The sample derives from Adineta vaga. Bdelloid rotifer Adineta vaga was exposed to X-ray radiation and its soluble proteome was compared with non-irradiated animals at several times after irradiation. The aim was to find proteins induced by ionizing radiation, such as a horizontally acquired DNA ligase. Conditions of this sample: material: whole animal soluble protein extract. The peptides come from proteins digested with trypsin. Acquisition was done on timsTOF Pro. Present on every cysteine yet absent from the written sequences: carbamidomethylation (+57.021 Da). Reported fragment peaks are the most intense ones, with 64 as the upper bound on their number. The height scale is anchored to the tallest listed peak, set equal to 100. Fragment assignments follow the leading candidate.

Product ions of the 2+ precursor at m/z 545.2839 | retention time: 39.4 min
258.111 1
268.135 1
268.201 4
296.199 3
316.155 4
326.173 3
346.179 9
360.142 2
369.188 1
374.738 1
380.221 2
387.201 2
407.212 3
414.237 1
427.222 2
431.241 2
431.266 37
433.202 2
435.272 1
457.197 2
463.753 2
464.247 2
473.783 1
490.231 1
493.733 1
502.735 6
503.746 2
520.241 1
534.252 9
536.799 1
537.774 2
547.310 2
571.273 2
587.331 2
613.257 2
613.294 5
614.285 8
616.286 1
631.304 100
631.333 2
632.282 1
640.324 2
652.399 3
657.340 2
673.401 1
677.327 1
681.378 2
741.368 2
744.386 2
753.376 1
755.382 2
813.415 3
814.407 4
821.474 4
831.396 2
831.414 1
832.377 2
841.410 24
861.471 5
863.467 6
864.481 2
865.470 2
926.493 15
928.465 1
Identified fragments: 433.202 is y3 +EER, 534.252 is y4 +T, 631.304 is y5 +P, 316.155 is y5^2+, 744.386 is y6 +L, 813.415 is y7 +S[Dehydrated], 407.212 is y7^2+, 926.493 is y8 +L, 463.753 is y8^2+, 346.179 is b3 +YLS[Dehydrated], 613.294 is y5-H2O, 614.285 is y5-NH3, 296.199 is int LS[Dehydrated]L, 360.142 is int TEE
Call: YLS[Dehydrated]LPTEER - 80%
Neutral mass: 1088.553 Da